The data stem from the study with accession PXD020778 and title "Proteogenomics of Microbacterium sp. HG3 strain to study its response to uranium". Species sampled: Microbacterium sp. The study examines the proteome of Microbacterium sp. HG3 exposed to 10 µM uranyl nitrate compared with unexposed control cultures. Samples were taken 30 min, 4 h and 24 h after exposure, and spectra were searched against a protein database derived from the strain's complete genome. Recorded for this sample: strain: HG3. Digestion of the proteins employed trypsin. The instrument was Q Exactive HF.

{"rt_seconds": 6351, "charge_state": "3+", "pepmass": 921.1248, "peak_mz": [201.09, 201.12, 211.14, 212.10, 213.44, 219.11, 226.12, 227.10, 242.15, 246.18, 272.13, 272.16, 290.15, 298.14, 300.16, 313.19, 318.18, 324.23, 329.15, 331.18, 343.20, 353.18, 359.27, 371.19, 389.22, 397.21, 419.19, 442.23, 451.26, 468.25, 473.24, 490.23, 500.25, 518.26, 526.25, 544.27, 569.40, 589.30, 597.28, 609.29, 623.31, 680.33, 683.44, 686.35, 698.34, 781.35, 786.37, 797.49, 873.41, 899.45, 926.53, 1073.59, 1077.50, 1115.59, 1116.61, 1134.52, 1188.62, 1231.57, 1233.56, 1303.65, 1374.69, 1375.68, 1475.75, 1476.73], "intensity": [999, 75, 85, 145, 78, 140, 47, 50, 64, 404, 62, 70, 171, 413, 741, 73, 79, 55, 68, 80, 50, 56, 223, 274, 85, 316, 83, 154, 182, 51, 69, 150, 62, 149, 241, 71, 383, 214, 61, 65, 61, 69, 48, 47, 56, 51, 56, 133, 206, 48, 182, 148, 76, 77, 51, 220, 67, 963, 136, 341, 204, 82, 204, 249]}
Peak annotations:
y2 +VK 246.18
y3 +L 359.27
y5 +PL 569.40
y6 +N 683.44
y7 +N 797.49
y8 +E 926.53
y9 +F 1073.59
y10 +D 1188.62
y11 +D 1303.65
y12 +A 1374.69
y13 +T 1475.75
b2 +AE 201.09
b3 +V 300.16
b4 +A 371.19
b5 +F 518.26
b6 +A 589.30
b7 +P 686.35
b4-H2O 353.18
b5-H2O 500.25
a3 272.16
a4 343.20
int(PL) 211.14
int(NP) 212.10
int(AF) 219.11
int(AFA) 290.15
int(PAE) 298.14
int(VAF) 318.18
int(PLL) 324.23
int(VAFA) 389.22
int(PAEV) 397.21
int(PAEVE) 526.25
Rank 1: AEVAFAPAEVETATADDFENNPLLVK
Match probability: 0.99
Other possibilities: -
Modifications: none; Formula: C123H189N29O43; Theoretical neutral mass: 2760.3494 Da; Precursor mass error: +1.1 ppm; Intensity explained: 63%; Cleavages seen: 17 of 25; Neutral mass: 2760.353 Da; Stretches of unproven order: A1-E2, A8-A13, P22-L23, V25-K26